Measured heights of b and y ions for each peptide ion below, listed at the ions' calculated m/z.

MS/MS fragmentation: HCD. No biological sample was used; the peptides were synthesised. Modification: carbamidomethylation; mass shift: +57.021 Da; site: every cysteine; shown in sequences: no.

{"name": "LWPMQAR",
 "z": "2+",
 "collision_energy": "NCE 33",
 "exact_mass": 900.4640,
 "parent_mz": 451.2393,
 "ms2": {"175.119": [0.30, "y1+"], "246.156": [0.02, "y2+"], "300.171": [0.09, "b2+"], "301.658": [0.14, "y5++"], "374.215": [0.08, "y3+"], "505.255": [0.15, "y4+"], "602.308": [1.00, "y5+"], "788.387": [0.02, "y6+"]}}

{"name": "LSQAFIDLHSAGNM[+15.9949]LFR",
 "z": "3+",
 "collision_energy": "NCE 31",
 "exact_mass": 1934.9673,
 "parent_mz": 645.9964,
 "ms2": {"175.119": [0.88, "y1+"], "201.123": [0.79, "b2+"], "218.139": [0.08, "y3++"], "322.187": [0.18, "y2+"], "329.182": [0.36, "b3+"], "377.189": [0.10, "y6++"], "400.219": [0.30, "b4+"], "435.271": [0.11, "y3+"], "513.274": [0.03, "b9++"], "524.753": [0.69, "y9++"], "581.295": [0.30, "y10++"], "592.309": [0.05, "b11++"], "638.809": [0.46, "y11++"], "660.372": [0.01, "b6+"], "695.351": [0.54, "y12++"], "696.350": [0.15, "y5+"], "751.359": [0.13, "b14++"], "753.371": [0.35, "y6+"], "768.885": [0.36, "y13++"], "775.398": [0.15, "b7+"], "804.404": [1.00, "y14++"], "824.408": [0.43, "y7+"], "868.433": [0.11, "y15++"], "888.483": [0.04, "b8+"], "911.440": [0.92, "y8+"], "911.949": [0.34, "y16++"], "1048.499": [0.31, "y9+"], "1276.610": [0.23, "y11+"], "1389.694": [0.05, "y12+"], "1536.763": [0.05, "y13+"]}}

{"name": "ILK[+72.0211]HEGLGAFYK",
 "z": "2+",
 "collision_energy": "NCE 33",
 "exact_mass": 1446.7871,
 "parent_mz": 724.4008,
 "ms2": {"147.113": [0.93, "y1+"], "227.175": [0.22, "b2+"], "310.176": [0.63, "y2+"], "427.292": [0.38, "b3+"], "457.245": [0.24, "y3+"], "511.259": [0.47, "y9++"], "564.350": [0.12, "b4+"], "585.303": [0.28, "y5+"], "611.317": [0.60, "y10++"], "667.859": [0.31, "y11++"], "693.393": [0.17, "b5+"], "750.414": [0.12, "b6+"], "755.409": [0.69, "y7+"], "863.499": [0.14, "b7+"], "884.451": [0.57, "y8+"], "920.520": [0.17, "b8+"], "991.557": [0.44, "b9+"], "1021.510": [1.00, "y9+"], "1138.625": [0.27, "b10+"], "1221.626": [0.46, "y10+"]}}

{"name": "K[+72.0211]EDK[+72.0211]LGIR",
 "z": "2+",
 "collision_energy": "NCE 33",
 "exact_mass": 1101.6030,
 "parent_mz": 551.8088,
 "ms2": {"175.119": [0.24, "y1+"], "288.203": [0.05, "y2+"], "330.166": [0.17, "b2+"], "345.224": [0.38, "y3+"], "445.193": [0.14, "b3+"], "458.309": [0.28, "y4+"], "645.309": [0.06, "b4+"], "658.425": [0.30, "y5+"], "758.393": [0.01, "b5+"], "773.452": [1.00, "y6+"], "902.494": [0.62, "y7+"]}}

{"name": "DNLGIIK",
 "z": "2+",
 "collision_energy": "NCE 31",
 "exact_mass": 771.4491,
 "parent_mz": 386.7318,
 "ms2": {"147.113": [1.00, "y1+"], "230.077": [0.73, "b2+"], "260.197": [0.50, "y2+"], "272.197": [0.03, "y5++"], "329.218": [0.01, "y6++"], "343.161": [0.01, "b3+"], "373.281": [0.20, "y3+"], "400.183": [0.08, "b4+"], "430.302": [0.86, "y4+"], "543.386": [0.65, "y5+"], "626.351": [0.05, "b6+"], "657.429": [0.04, "y6+"]}}

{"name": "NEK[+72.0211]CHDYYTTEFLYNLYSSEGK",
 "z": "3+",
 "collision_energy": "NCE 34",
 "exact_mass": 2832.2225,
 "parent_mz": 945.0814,
 "ms2": {"147.113": [0.24, "y1+"], "204.134": [0.41, "y2+"], "244.093": [0.17, "b2+"], "333.177": [0.13, "y3+"], "392.198": [0.06, "y7++"], "420.209": [0.40, "y4+"], "444.209": [0.14, "b3+"], "449.219": [0.04, "y8++"], "507.241": [0.80, "y5+"], "670.304": [0.79, "y6+"], "741.298": [0.18, "b5+"], "783.388": [0.41, "y7+"], "897.431": [0.66, "y8+"], "1060.495": [1.00, "y9+"], "1173.579": [0.45, "y10+"], "1320.647": [0.30, "y11+"], "1449.690": [0.06, "y12+"]}}

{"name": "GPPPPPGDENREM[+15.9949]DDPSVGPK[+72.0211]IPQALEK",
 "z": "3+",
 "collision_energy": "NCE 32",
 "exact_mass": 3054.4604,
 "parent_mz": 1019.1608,
 "ms2": {"147.113": [0.04, "y1+"], "155.081": [1.00, "b2+"], "252.134": [0.33, "b3+"], "276.155": [0.07, "y2+"], "349.187": [0.15, "b4+"], "576.835": [0.02, "y10++"], "685.388": [0.23, "y6+"], "715.341": [0.03, "b8+"], "718.411": [0.03, "y13++"], "753.320": [0.02, "b14++"], "775.925": [0.05, "y14++"], "844.384": [0.02, "b9+"], "1095.641": [0.02, "y9+"], "1114.528": [0.09, "b11+"], "1152.662": [0.02, "y10+"], "1186.047": [0.07, "b22++"], "1305.621": [0.05, "y23++"], "1354.148": [0.16, "y24++"], "1402.674": [0.52, "y25++"], "1435.816": [0.19, "y13+"], "1451.200": [0.31, "y26++"], "1620.659": [0.04, "b15+"], "1903.813": [0.01, "b18+"]}}